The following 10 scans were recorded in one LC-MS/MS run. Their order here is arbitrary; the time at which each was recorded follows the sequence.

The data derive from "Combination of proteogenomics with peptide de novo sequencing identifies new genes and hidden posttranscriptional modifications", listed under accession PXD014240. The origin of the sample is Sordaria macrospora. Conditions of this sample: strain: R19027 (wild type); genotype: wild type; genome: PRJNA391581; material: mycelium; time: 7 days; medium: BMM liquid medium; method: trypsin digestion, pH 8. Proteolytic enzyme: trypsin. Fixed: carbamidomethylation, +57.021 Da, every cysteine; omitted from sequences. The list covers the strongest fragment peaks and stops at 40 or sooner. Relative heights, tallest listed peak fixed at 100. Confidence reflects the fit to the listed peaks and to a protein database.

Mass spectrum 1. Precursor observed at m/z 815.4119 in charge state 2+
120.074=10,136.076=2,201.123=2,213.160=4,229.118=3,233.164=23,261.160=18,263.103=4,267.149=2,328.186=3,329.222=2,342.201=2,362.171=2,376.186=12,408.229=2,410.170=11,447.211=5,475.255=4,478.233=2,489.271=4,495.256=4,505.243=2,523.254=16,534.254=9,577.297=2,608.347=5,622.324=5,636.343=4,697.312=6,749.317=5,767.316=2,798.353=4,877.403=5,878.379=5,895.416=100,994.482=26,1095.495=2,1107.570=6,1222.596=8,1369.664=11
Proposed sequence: LFFDIVPTYSGNEK, very strong, 99%
Explained peaks:
| m/z | ion |
|---|---|
| 136.076 | Y immonium |
| 201.123 | internal DI-CO |
| 213.160 | internal IV |
| 229.118 | internal DI |
| 233.164 | a2 |
| 261.160 | b2 |
| 263.103 | internal FD |
| 328.186 | internal DIV |
| 362.171 | internal PTY |
| 376.186 | internal FDI |
| 408.229 | b3 |
| 410.170 | internal FFD |
| 475.255 | internal FDIV |
| 505.243 | b4-H2O |
| 523.254 | b4 |
| 534.254 | y5 |
| 608.347 | a5 |
| 636.343 | b5 |
| 697.312 | y6 |
| 798.353 | y7 |
| 877.403 | y8-H2O |
| 878.379 | y8-NH3 |
| 895.416 | y8 |
| 994.482 | y9 |
| 1107.570 | y10 |
| 1222.596 | y11 |
| 1369.664 | y12 |
Retention time: 78.3 min

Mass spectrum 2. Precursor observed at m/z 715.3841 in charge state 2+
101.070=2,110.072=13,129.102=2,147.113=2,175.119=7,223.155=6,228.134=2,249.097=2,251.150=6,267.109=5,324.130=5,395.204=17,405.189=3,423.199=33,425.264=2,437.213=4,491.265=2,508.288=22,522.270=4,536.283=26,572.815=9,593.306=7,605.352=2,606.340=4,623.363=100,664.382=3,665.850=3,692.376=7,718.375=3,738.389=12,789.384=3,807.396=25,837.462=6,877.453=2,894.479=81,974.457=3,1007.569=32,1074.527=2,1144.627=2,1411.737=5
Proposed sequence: VGEHIGVDPTHIR, very strong, 99%
Explained peaks:
| m/z | ion |
|---|---|
| 110.072 | H immonium |
| 129.102 | a2 |
| 175.119 | y1 |
| 223.155 | internal HI-CO |
| 249.097 | internal EH-H2O |
| 251.150 | internal HI |
| 267.109 | internal EH |
| 324.130 | internal GEH |
| 395.204 | b8-H2O^2 |
| 405.189 | b4-H2O |
| 423.199 | b4 |
| 425.264 | y3 |
| 437.213 | internal GEHI |
| 508.288 | a5 |
| 536.283 | b5 |
| 572.815 | y10^2 |
| 593.306 | b6 |
| 605.352 | y5-H2O |
| 606.340 | y5-NH3 |
| 623.363 | y5 |
| 664.382 | a7 |
| 665.850 | y12^2 |
| 692.376 | b7 |
| 738.389 | y6 |
| 789.384 | b8-H2O |
| 807.396 | b8 |
| 837.462 | y7 |
| 877.453 | y8-NH3 |
| 894.479 | y8 |
| 1007.569 | y9 |
| 1144.627 | y10 |
Retention time: 26.1 min

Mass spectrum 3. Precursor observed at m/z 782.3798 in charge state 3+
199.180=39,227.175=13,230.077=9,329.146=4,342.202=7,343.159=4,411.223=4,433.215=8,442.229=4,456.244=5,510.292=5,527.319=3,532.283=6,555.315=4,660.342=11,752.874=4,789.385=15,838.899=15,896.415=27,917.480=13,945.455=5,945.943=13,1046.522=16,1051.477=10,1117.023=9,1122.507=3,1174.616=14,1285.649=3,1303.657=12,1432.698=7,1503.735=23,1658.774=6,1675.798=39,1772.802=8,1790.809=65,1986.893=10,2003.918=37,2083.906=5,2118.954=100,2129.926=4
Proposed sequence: LLDNVDGDAEEKEKEQVNGSR, very strong, 99%
Explained peaks:
| m/z | ion |
|---|---|
| 199.180 | a2 |
| 227.175 | b2 |
| 230.077 | internal DN |
| 329.146 | internal DNV |
| 342.202 | b3 |
| 343.159 | internal LDN |
| 433.215 | y4 |
| 442.229 | internal LDNV |
| 456.244 | b4 |
| 527.319 | a5 |
| 532.283 | y5 |
| 555.315 | b5 |
| 660.342 | y6 |
| 789.385 | y7 |
| 917.480 | y8 |
| 1046.522 | y9 |
| 1174.616 | y10 |
| 1285.649 | y11-H2O |
| 1303.657 | y11 |
| 1432.698 | y12 |
| 1503.735 | y13 |
| 1658.774 | y15-NH3 |
| 1675.798 | y15 |
| 1772.802 | y16-H2O |
| 1790.809 | y16 |
| 1986.893 | y18-NH3 |
| 2003.918 | y18 |
| 2118.954 | y19 |
Retention time: 24.7 min

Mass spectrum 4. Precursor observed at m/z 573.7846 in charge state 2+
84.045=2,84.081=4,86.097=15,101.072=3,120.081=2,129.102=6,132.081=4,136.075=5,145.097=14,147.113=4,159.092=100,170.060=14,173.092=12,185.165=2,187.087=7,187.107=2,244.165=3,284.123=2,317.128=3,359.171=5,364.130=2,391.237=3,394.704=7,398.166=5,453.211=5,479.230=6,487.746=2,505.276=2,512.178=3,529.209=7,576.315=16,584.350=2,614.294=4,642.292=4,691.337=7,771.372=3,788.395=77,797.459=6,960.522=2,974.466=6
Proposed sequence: TAWPDANMLK, very strong, 99%
Explained peaks:
| m/z | ion |
|---|---|
| 84.081 | K-NH3 immonium |
| 86.097 | L/I immonium |
| 129.102 | y1-H2O |
| 145.097 | a2 |
| 147.113 | y1 |
| 159.092 | W immonium |
| 173.092 | b2 |
| 284.123 | internal PDA |
| 317.128 | internal ANM |
| 359.171 | b3 |
| 391.237 | y3 |
| 394.704 | y7^2 |
| 398.166 | internal PDAN |
| 479.230 | y8-NH3^2 |
| 487.746 | y8^2 |
| 505.276 | y4 |
| 529.209 | internal PDANM |
| 576.315 | y5 |
| 614.294 | a6 |
| 642.292 | b6 |
| 691.337 | y6 |
| 771.372 | y7-NH3 |
| 788.395 | y7 |
| 974.466 | y8 |
Retention time: 49.3 min

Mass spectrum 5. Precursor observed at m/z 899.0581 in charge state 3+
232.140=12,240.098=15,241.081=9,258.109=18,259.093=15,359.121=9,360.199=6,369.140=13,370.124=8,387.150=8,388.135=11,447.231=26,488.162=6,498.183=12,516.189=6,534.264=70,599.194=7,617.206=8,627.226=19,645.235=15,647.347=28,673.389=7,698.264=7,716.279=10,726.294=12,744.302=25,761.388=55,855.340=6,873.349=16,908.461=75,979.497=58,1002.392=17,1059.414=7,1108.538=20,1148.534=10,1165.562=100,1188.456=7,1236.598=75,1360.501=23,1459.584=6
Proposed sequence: EQEEEVEEGEGDVAGEAFNISSQGR, very strong, 99%
Explained peaks:
| m/z | ion |
|---|---|
| 232.140 | y2 |
| 240.098 | b2-H2O |
| 241.081 | b2-NH3 |
| 258.109 | b2 |
| 259.093 | internal EE |
| 359.121 | internal GEGD |
| 360.199 | y3 |
| 369.140 | b3-H2O |
| 370.124 | b3-NH3 |
| 387.150 | b3 |
| 388.135 | internal EEE |
| 447.231 | y4 |
| 498.183 | b4-H2O |
| 516.189 | b4 |
| 534.264 | y5 |
| 627.226 | b5-H2O |
| 645.235 | b5 |
| 647.347 | y6 |
| 726.294 | b6-H2O |
| 744.302 | b6 |
| 761.388 | y7 |
| 855.340 | b7-H2O |
| 873.349 | b7 |
| 908.461 | y8 |
| 979.497 | y9 |
| 1002.392 | b8 |
| 1059.414 | b9 |
| 1108.538 | y10 |
| 1148.534 | y11-NH3 |
| 1165.562 | y11 |
| 1188.456 | b10 |
| 1236.598 | y12 |
| 1360.501 | b12 |
| 1459.584 | b13 |
Retention time: 56.1 min

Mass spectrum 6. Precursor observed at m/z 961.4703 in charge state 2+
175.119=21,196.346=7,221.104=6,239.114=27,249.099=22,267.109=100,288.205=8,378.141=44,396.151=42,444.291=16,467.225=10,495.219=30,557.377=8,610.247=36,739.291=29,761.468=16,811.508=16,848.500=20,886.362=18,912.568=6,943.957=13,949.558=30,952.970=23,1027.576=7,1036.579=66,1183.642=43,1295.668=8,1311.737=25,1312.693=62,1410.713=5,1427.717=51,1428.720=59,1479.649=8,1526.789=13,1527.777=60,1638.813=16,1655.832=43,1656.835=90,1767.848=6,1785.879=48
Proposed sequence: HEEVDEFSTSGFIGVIR, very strong, 99%
Explained peaks:
| m/z | ion |
|---|---|
| 175.119 | y1 |
| 239.114 | a2 |
| 249.099 | b2-H2O |
| 267.109 | b2 |
| 288.205 | y2 |
| 378.141 | b3-H2O |
| 396.151 | b3 |
| 444.291 | y4 |
| 467.225 | a4 |
| 495.219 | b4 |
| 557.377 | y5 |
| 610.247 | b5 |
| 739.291 | b6 |
| 761.468 | y7 |
| 848.500 | y8 |
| 886.362 | b7 |
| 949.558 | y9 |
| 1036.579 | y10 |
| 1183.642 | y11 |
| 1295.668 | y12-NH3 |
| 1312.693 | y12 |
| 1427.717 | y13 |
| 1428.720 | y13 M+1 |
| 1526.789 | y14 |
| 1638.813 | y15-NH3 |
| 1655.832 | y15 |
| 1767.848 | y16-NH3 |
Retention time: 65.2 min

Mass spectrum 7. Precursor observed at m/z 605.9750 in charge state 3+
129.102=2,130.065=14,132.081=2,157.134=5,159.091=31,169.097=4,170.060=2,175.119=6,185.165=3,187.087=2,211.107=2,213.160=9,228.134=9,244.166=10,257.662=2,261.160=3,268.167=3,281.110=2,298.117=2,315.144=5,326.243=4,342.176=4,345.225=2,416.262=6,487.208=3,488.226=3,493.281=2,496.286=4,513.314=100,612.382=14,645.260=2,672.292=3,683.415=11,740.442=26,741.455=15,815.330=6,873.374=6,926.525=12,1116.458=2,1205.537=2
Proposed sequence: VQNFTNGEWGAVPAVAR, very strong, 99%
Explained peaks:
| m/z | ion |
|---|---|
| 159.091 | W immonium |
| 169.097 | internal PA |
| 175.119 | y1 |
| 211.107 | b2-NH3 |
| 228.134 | b2 |
| 268.167 | internal AVP |
| 315.144 | internal WGA |
| 342.176 | b3 |
| 345.225 | y3 |
| 416.262 | y4 |
| 496.286 | y5-NH3 |
| 513.314 | y5 |
| 612.382 | y6 |
| 683.415 | y7 |
| 740.442 | y8 |
| 873.374 | b8-NH3 |
| 926.525 | y9 |
Retention time: 58.4 min

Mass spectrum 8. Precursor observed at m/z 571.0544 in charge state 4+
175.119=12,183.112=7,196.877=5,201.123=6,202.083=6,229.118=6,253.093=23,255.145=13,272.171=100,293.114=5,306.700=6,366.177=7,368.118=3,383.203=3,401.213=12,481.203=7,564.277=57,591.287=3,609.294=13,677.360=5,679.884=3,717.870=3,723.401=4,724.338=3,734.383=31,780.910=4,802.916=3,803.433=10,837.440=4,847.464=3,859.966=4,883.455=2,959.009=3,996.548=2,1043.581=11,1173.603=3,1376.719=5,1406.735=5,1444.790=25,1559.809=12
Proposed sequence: LDHDKLDSSARPVLGLYEPR, very strong, 99%
Explained peaks:
| m/z | ion |
|---|---|
| 175.119 | y1 |
| 201.123 | a2 |
| 229.118 | b2 |
| 253.093 | internal DH |
| 255.145 | y2-NH3 |
| 272.171 | y2 |
| 293.114 | internal YE |
| 366.177 | b3 |
| 368.118 | internal DHD |
| 383.203 | y3-H2O |
| 401.213 | y3 |
| 481.203 | b4 |
| 564.277 | y4 |
| 591.287 | b5-H2O |
| 609.294 | b5 |
| 677.360 | y5 |
| 717.870 | b13^2 |
| 734.383 | y6 |
| 802.916 | b15^2 |
| 847.464 | y7 |
| 1043.581 | y9 |
| 1444.790 | y13 |
| 1559.809 | y14 |
Retention time: 42.7 min

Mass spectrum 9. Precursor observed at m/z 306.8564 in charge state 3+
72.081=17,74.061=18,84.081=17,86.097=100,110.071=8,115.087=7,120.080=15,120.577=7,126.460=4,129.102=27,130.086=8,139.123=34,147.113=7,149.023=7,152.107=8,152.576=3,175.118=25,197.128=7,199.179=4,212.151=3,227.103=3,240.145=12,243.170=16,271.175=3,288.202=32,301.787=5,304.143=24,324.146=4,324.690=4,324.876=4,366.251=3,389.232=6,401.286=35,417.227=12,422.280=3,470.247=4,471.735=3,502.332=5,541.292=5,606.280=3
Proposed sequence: RM[+15.9949]LTLLR, very strong, 99%
Explained peaks:
| m/z | ion |
|---|---|
| 74.061 | T immonium |
| 86.097 | L/I immonium |
| 152.576 | b2^2 |
| 175.118 | y1 |
| 240.145 | b2-CH4SO |
| 271.175 | y2-NH3 |
| 288.202 | y2 |
| 304.143 | b2 |
| 389.232 | a3 |
| 401.286 | y3 |
| 417.227 | b3 |
| 502.332 | y4 |
Retention time: 19.1 min

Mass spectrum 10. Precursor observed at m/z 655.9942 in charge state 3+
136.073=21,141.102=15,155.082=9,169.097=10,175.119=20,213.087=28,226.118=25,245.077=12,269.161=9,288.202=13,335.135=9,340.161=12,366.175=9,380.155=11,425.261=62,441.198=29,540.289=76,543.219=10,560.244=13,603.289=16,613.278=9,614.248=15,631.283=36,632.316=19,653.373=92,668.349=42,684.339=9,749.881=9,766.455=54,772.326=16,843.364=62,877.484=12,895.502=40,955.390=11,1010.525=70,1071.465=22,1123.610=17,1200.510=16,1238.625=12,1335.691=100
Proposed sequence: APGANGYPDIDELIDHIR, very strong, 98%
Explained peaks:
| m/z | ion |
|---|---|
| 136.073 | Y immonium |
| 141.102 | a2 |
| 155.082 | internal PG |
| 169.097 | b2 |
| 175.119 | y1 |
| 213.087 | internal PD |
| 226.118 | b3 |
| 245.077 | internal DE |
| 288.202 | y2 |
| 335.135 | internal NGY |
| 340.161 | internal PGAN |
| 366.175 | internal IDH |
| 425.261 | y3 |
| 441.198 | internal PDID |
| 540.289 | y4 |
| 560.244 | internal PGANGY |
| 603.289 | a7 |
| 613.278 | b7-H2O |
| 631.283 | b7 |
| 632.316 | y17^3 |
| 653.373 | y5 |
| 668.349 | y11^2 |
| 749.881 | y12^2 |
| 766.455 | y6 |
| 843.364 | b9 |
| 877.484 | y7-H2O |
| 895.502 | y7 |
| 1010.525 | y8 |
| 1071.465 | b11 |
| 1123.610 | y9 |
| 1200.510 | b12 |
| 1335.691 | y11 |
Retention time: 74.9 min